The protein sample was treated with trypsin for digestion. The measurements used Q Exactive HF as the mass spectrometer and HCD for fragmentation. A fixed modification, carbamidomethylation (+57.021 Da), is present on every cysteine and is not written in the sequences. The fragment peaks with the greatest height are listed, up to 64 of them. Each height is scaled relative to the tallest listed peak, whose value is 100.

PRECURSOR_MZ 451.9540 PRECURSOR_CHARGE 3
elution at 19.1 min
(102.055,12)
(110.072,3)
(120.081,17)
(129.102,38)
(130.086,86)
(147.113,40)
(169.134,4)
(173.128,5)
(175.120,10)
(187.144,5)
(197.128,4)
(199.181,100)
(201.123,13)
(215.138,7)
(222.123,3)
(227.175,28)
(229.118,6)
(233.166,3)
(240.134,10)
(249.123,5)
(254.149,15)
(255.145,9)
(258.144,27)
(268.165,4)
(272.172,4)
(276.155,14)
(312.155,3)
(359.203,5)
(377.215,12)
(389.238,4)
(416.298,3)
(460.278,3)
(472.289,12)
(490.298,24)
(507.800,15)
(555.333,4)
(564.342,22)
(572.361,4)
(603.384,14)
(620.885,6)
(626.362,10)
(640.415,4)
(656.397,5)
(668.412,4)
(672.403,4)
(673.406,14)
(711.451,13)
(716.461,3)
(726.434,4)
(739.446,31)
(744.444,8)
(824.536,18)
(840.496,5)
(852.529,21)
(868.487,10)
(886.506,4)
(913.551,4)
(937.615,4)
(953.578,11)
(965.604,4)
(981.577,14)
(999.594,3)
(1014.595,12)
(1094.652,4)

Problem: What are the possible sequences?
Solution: LLITTRPVALEK (prob. 0.99)

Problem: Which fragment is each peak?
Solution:
m/z 147.113: y1
m/z 276.155: y2
m/z 389.238: y3
m/z 460.278: y4
m/z 656.397: y6
m/z 913.551: y8
m/z 1014.595: y9
m/z 507.800: y9^2+
m/z 564.342: y10^2+
m/z 620.885: y11^2+
m/z 227.175: b2
m/z 129.102: y1-H2O
m/z 130.086: y1-NH3
m/z 258.144: y2-H2O
m/z 555.333: y10-H2O^2+
m/z 199.181: a2
m/z 169.134: internal PV-CO
m/z 187.144: internal IT-CO
m/z 197.128: internal PV
m/z 215.138: internal IT
m/z 268.165: internal PVA
m/z 359.203: internal TTR
m/z 472.289: internal ITTR
m/z 102.055: E immonium